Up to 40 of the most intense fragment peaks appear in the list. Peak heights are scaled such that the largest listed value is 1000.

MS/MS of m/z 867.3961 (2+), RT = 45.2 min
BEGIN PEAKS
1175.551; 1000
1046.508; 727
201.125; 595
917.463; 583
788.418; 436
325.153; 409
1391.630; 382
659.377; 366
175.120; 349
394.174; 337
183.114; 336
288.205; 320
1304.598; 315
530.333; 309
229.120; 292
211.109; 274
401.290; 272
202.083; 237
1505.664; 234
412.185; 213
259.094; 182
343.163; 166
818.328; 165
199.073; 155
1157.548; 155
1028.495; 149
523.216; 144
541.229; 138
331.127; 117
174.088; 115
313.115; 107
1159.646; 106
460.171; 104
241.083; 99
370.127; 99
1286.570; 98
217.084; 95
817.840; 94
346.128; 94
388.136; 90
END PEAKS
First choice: EVNSQ(deam)EEEEEELLR (0.99)
PTMs: deamidation on Q5 | Elemental formula: C70H112N18O33 | Theoretical neutral mass: 1732.7639 Da | Share of listed intensity explained: 88% | Bonds covered: 12 of 13 | Neutral mass: 1732.778 Da | Order taken from the database: E1-V2
Assigned peaks: 175.120 [y1]; 288.205 [y2]; 401.290 [y3]; 530.333 [y4]; 659.377 [y5]; 788.418 [y6]; 917.463 [y7]; 1046.508 [y8]; 1175.551 [y9]; 1304.598 [y10]; 1391.630 [y11]; 1505.664 [y12]; 229.120 [b2]; 343.163 [b3]; 1028.495 [y8-H2O]; 1157.548 [y9-H2O]; 211.109 [b2-H2O]; 325.153 [b3-H2O]; 412.185 [b4-H2O]; 541.229 [b5-H2O]; 201.125 [a2]; 174.088 [int. NS-CO]; 199.073 [int. SQ(deam)-H2O]; 202.083 [int. NS]; 217.084 [int. SQ(deam)]; 241.083 [int. Q(deam)E-H2O]; 259.094 [int. Q(deam)E]; 313.115 [int. NSQ(deam)-H2O]; 331.127 [int. NSQ(deam)]; 346.128 [int. SQ(deam)E]; 370.127 [int. Q(deam)EE-H2O]; 388.136 [int. Q(deam)EE]; 460.171 [int. NSQ(deam)E]

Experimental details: Species sampled: Homo sapiens. The proteins had been digested by trypsin. Dissociation method: HCD.